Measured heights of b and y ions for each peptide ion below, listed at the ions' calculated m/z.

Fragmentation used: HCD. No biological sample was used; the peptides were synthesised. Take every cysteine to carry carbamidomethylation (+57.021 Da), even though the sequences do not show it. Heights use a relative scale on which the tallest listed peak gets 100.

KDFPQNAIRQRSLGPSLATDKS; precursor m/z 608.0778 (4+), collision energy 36
mass=106.050;height=24 [y1],
mass=175.090;height=2 [y3(2+)],
mass=234.145;height=68 [y2],
mass=244.129;height=100 [b2],
mass=349.172;height=16 [y3],
mass=391.198;height=34 [b3],
mass=401.198;height=3 [b7(2+)],
mass=450.219;height=13 [y4],
mass=488.250;height=3 [b4],
mass=521.257;height=8 [y5],
mass=599.324;height=50 [b16(3+)],
mass=599.820;height=17 [b10(2+)],
mass=616.336;height=5 [y12(2+)],
mass=637.018;height=30 [b17(3+)],
mass=660.697;height=39 [b18(3+)],
mass=680.365;height=50 [y13(2+)],
mass=680.371;height=50 [y19(3+)],
mass=694.380;height=18 [b19(3+)],
mass=721.373;height=11 [y7],
mass=721.387;height=11 [b12(2+)],
mass=729.394;height=34 [y20(3+)],
mass=732.722;height=50 [b20(3+)],
mass=767.736;height=35 [y21(3+)],
mass=806.439;height=5 [b14(2+)],
mass=818.425;height=4 [y8],
mass=854.966;height=29 [b15(2+)],
mass=898.482;height=18 [b16(2+)],
mass=955.024;height=31 [b17(2+)],
mass=990.542;height=17 [b18(2+)],
mass=1020.053;height=9 [y19(2+)]

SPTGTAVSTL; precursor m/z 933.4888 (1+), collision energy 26
mass=185.092;height=2 [b2],
mass=233.150;height=2 [y2],
mass=286.140;height=2 [b3],
mass=320.182;height=2 [y3],
mass=343.161;height=3 [b4],
mass=419.250;height=2 [y4],
mass=444.209;height=19 [b5],
mass=490.287;height=2 [y5],
mass=515.246;height=58 [b6],
mass=591.335;height=3 [y6],
mass=614.314;height=100 [b7],
mass=648.356;height=4 [y7],
mass=701.346;height=30 [b8],
mass=749.404;height=4 [y8],
mass=802.394;height=14 [b9],
mass=846.457;height=4 [y9]

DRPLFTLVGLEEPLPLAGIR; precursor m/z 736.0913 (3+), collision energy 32
mass=175.119;height=4 [y1],
mass=272.135;height=3 [b2],
mass=288.203;height=1 [y2],
mass=313.703;height=19 [y6(2+)],
mass=345.224;height=5 [y3],
mass=365.698;height=3 [b6(2+)],
mass=370.245;height=1 [y7(2+)],
mass=416.262;height=8 [y4],
mass=418.771;height=6 [y8(2+)],
mass=422.240;height=5 [b7(2+)],
mass=471.774;height=5 [b8(2+)],
mass=482.272;height=2 [b4],
mass=500.285;height=12 [b9(2+)],
mass=529.346;height=3 [y5],
mass=556.827;height=2 [b10(2+)],
mass=626.398;height=51 [y6],
mass=629.341;height=5 [b5],
mass=730.388;height=13 [b6],
mass=739.482;height=5 [y7],
mass=836.535;height=100 [y8],
mass=843.472;height=26 [b7],
mass=942.541;height=22 [b8],
mass=965.578;height=22 [y9],
mass=999.562;height=41 [b9],
mass=1094.620;height=18 [y10],
mass=1112.646;height=11 [b10],
mass=1207.704;height=2 [y11],
mass=1241.689;height=9 [b11],
mass=1264.726;height=9 [y12],
mass=1370.731;height=12 [b12],
mass=1580.868;height=1 [b14]